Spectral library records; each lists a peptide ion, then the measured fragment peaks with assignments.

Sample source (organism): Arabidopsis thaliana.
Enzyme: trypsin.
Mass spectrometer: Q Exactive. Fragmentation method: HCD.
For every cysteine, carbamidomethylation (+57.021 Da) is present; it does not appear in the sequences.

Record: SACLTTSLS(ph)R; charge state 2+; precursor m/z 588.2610
129.102	7	?
131.082	31	a2
133.043	86	imm. C(cam)
155.118	3	?
159.077	32	b2
159.092	3	?
161.039	2	?
173.129	2	internal SL-28
175.119	13	y1
176.103	6	?
183.113	2	internal SL-18
185.165	6	?
186.124	2	?
200.139	3	?
201.123	2	internal SL
212.103	2	?
226.248	24	?
228.098	21	?
232.076	3	internal AC
244.141	4	y2-98
246.127	25	internal CL-28
254.150	2	?
274.122	15	internal CL
291.112	6	a3
313.188	7	?
319.107	62	b3
339.060	5	?
341.182	19	?
342.118	6	y2
357.160	4	internal CLT-18
357.225	11	y3-98
375.170	9	internal CLT
376.744	5	?
378.728	7	?
404.196	5	a4
411.253	16	?
414.181	2	b4-18
420.259	2	?
425.732	11	?
430.240	3	?
432.191	14	b4
442.228	6	?
442.721	5	?
444.256	22	y4-98
451.232	18	?
455.201	2	y3
458.204	2	?
460.238	62	y8-98^2+
460.281	3	?
482.227	4	?
484.887	8	?
485.222	4	?
490.288	15	?
491.218	3	?
491.263	3	?
500.220	2	y8-18^2+
500.714	3	y8-17^2+
509.226	33	y8^2+
515.228	4	b5-18
521.266	7	?
530.266	20	?
533.239	9	b5
534.235	2	?
538.767	3	?
539.275	50	p-98^2+
540.270	6	?
542.233	12	y4
543.787	5	?
544.742	2	y9^2+
545.249	2	?
545.305	46	y5-98
555.925	19	?
556.260	14	?
556.591	4	?
570.252	4	?
570.747	2	?
579.254	8	p-18^2+
600.329	2	?
610.331	3	?
616.278	2	b6-18
628.343	4	?
635.847	6	?
643.281	32	y5
646.251	2	?
646.352	100	y6-98
664.358	11	?
726.323	4	y6-18
741.429	5	?
744.329	65	y6
752.480	5	?
759.351	3	?
759.437	52	y7-98
850.458	3	?
857.413	37	y7
865.326	3	?
901.458	2	?
919.466	23	y8-98
963.452	4	?
1000.419	2	y8-17
1017.442	11	y8
P(correct): 99%

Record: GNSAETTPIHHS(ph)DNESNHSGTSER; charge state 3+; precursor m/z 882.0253
226.241	27	?
226.256	22	?
239.593	3	?
241.093	10	b3-18
259.103	10	b3
259.911	3	?
285.119	3	?
294.121	4	?
295.104	3	?
302.805	3	?
312.130	8	b4-18
313.114	3	b4-17
330.140	4	b4
387.181	3	y7^2+
407.023	3	?
412.700	3	?
427.171	4	?
441.171	3	b5-18
487.719	4	y9^2+
523.303	3	?
549.259	5	y5
552.240	4	y10^2+
562.733	3	?
608.227	3	?
609.260	15	y11^2+
629.608	4	?
636.293	11	y6
643.266	4	b7-18
652.391	3	?
661.281	4	b7
661.936	4	?
696.976	3	?
701.281	4	y13-98^2+
701.791	4	?
764.009	4	?
769.812	5	y14-98^2+
778.326	4	?
786.673	3	?
792.350	6	?
792.680	16	?
795.997	4	y21^3+
796.334	7	y21^3+ isotope
819.322	12	?
819.671	3	?
825.003	11	y22^3+
835.024	6	?
837.692	4	?
838.347	13	y15-98^2+
843.366	16	?
849.046	19	?
849.372	100	p-98^3+
849.932	5	?
870.019	6	?
876.019	11	p-18^3+
876.355	42	p-17^3+
887.835	6	?
934.415	4	?
935.412	4	?
943.411	30	y17-98^2+
974.422	4	y9
983.885	4	y17-17^2+
992.403	28	y17^2+
993.923	9	y18-98^2+
994.441	7	?
1008.490	5	?
1035.955	4	?
1042.927	8	y18^2+
1044.456	11	y19-98^2+
1044.962	20	y19-98^2+ isotope
1093.453	7	y19^2+
1099.977	5	?
1108.981	10	y20-98^2+
1139.958	3	?
1144.504	7	y21-98^2+
1145.538	4	b11
1157.967	6	y20^2+
1184.988	3	y21-17^2+
1188.510	6	?
1237.007	7	y22^2+
1464.309	4	?
1566.238	3	?
2390.733	3	?
P(correct): 99%